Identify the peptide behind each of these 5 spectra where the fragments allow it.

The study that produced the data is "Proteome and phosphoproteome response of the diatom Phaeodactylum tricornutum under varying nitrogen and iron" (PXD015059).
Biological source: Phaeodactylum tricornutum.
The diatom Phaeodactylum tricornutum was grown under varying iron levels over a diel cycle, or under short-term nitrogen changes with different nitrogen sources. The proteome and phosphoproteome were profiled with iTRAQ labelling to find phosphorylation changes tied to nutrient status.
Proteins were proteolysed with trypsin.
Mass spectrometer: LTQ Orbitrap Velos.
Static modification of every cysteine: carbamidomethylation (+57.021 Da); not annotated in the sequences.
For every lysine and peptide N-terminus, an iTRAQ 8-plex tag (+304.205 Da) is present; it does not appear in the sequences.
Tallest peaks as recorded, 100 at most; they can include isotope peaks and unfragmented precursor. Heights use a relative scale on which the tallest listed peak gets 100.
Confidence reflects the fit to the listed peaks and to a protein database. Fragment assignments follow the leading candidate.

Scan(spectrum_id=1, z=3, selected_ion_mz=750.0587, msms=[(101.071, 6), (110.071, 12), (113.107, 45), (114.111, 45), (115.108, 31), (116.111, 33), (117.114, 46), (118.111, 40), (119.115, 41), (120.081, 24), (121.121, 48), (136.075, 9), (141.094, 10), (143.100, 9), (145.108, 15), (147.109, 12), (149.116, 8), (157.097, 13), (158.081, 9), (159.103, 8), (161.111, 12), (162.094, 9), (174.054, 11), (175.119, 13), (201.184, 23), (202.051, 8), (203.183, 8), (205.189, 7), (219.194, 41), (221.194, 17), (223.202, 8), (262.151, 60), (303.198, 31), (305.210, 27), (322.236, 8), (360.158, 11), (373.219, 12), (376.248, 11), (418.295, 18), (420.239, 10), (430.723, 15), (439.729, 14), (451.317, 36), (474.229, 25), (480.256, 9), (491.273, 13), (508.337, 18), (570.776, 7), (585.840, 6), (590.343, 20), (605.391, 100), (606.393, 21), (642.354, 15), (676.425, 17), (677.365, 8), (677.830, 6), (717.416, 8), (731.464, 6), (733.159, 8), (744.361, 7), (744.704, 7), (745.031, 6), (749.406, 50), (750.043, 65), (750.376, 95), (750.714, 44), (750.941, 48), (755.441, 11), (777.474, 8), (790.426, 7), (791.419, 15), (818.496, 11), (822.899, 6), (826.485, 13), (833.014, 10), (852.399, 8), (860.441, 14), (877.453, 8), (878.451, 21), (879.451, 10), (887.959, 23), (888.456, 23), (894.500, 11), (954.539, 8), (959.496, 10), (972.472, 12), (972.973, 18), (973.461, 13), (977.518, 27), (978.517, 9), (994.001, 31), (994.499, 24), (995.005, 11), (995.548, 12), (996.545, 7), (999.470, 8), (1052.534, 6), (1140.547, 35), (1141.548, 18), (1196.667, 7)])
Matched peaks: none made
Peptide candidates: unidentified

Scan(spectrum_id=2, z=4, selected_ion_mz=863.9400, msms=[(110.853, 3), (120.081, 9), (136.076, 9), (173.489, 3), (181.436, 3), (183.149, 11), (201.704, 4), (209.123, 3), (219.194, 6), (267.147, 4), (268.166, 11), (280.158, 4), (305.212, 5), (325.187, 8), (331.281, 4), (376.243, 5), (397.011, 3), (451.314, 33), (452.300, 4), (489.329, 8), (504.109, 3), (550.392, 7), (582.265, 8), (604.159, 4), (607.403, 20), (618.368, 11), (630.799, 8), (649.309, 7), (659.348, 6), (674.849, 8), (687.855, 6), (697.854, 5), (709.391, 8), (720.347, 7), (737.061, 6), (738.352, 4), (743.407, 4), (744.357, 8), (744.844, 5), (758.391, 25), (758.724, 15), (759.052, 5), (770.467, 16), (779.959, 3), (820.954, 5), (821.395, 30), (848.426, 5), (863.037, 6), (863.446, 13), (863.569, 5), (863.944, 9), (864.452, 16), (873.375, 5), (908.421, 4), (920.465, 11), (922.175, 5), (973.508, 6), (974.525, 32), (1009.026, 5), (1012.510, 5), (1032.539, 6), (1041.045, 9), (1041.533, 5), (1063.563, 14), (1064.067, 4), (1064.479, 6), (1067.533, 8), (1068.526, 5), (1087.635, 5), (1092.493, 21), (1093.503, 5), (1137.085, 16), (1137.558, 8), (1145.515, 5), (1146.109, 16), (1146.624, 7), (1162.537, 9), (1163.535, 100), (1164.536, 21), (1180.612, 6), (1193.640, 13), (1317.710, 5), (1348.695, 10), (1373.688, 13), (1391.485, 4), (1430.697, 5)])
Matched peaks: 649.309 (y5); 720.347 (y6 +A); 821.395 (y7 +T); 920.465 (y8 +V); 1067.533 (y9 +F); 1180.612 (y10 +L); 820.954 (b9++); 1063.563 (b13++); 1137.085 (b14++ +M[+15.9949]); 863.944 (prec++++); 305.212 (whole tag); 1064.067 (b13++ isotope)
Peptide candidates:
1) LQGIDFDKDLDEQM[+15.9949]LFVTACSNLR (0.90)
Modified residues: oxidation on M14
Molecular formula: C136[13C]14H242N38[15N]2O48S2
Mass error: -7.8 ppm
From protein: E1 ubiquitin-activating enzyme (hUba1, B7G3Z1)
Organism: Phaeodactylum tricornutum

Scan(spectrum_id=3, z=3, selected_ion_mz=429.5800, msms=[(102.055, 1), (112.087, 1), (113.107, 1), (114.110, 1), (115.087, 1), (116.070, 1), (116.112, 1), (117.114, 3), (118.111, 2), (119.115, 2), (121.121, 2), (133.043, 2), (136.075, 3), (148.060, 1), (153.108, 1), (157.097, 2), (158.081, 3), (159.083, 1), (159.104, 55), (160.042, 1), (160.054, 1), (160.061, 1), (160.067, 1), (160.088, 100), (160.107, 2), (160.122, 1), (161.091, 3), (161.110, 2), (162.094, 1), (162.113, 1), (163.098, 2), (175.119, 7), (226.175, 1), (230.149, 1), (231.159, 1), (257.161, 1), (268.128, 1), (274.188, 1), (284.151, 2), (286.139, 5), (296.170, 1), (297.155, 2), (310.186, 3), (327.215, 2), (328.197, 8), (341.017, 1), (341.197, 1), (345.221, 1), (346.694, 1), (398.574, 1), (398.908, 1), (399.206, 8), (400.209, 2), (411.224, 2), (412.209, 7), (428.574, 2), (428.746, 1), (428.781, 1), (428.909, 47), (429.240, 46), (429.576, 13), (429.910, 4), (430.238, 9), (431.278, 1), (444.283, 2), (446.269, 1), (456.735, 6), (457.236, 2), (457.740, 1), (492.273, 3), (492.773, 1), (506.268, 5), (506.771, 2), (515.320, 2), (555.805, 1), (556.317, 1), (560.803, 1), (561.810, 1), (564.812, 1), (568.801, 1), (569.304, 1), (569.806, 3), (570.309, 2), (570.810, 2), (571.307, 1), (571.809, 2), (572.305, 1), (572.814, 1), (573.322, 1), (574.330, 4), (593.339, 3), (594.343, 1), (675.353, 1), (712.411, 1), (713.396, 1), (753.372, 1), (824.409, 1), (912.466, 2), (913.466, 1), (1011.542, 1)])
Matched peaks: none made
Peptide candidates: no reliable match

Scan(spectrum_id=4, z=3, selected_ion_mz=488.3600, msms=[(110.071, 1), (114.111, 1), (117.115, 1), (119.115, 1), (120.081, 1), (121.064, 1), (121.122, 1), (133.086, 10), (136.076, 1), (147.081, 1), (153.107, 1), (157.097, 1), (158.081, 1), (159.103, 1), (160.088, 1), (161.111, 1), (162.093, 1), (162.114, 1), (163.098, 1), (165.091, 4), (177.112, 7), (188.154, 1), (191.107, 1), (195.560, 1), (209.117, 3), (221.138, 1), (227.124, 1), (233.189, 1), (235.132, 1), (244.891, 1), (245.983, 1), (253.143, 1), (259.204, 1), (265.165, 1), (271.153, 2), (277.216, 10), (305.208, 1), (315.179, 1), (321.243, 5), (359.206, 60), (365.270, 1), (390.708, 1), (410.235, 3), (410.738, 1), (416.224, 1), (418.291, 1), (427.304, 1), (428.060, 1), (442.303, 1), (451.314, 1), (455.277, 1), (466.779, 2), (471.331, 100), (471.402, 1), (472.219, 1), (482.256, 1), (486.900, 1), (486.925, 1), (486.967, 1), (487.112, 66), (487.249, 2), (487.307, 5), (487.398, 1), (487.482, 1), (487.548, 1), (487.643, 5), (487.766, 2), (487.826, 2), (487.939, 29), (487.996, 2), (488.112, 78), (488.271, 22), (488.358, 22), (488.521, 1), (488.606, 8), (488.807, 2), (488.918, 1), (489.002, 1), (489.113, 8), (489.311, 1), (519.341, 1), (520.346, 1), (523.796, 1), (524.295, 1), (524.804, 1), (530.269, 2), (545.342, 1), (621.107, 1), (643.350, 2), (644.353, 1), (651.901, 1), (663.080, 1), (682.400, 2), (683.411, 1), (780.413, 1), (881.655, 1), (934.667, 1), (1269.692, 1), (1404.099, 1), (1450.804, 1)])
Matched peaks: none made
Peptide candidates: none found

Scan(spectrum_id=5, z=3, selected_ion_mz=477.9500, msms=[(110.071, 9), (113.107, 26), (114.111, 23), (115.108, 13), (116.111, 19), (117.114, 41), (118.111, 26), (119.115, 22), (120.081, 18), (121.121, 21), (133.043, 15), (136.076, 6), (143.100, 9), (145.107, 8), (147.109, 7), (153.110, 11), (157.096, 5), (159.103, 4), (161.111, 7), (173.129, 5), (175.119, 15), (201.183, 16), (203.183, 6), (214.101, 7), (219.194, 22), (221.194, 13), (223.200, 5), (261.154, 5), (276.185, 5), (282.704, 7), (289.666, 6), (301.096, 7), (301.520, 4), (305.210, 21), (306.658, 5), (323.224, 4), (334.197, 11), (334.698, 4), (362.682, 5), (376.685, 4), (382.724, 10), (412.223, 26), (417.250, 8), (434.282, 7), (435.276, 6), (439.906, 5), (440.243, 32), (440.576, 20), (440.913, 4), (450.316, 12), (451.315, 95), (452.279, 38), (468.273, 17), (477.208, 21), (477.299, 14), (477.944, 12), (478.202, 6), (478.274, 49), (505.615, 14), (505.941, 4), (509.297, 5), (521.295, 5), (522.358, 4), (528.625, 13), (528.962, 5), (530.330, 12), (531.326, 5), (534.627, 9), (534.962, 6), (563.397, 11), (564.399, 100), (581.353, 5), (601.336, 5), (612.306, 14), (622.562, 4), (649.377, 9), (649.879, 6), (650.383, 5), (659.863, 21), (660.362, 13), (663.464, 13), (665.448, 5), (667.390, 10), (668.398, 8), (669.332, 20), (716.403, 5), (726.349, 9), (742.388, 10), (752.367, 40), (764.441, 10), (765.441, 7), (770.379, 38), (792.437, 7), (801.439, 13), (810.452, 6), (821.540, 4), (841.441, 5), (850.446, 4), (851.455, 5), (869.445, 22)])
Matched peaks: 175.119 (y1 +R); 417.250 (y3 +LE); 530.330 (y4 +I); 667.390 (y5 +H); 334.197 (y5++); 764.441 (y6 +P); 382.724 (y6++); 468.273 (b1 +Y); 581.353 (b2 +I); 649.377 (y5-H2O); 477.944 (prec+++); 110.071 (immonium H); 136.076 (immonium Y); 305.210 (whole tag); 113.107 (tag reporter); 114.111 (tag reporter); 115.108 (tag reporter); 116.111 (tag reporter); 117.114 (tag reporter); 118.111 (tag reporter); 119.115 (tag reporter); 121.121 (tag reporter); 334.698 (y5++ isotope); 650.383 (y5-H2O isotope); 668.398 (y5 isotope); 765.441 (y6 isotope)
Peptide candidates:
1) YISPHILER (0.80)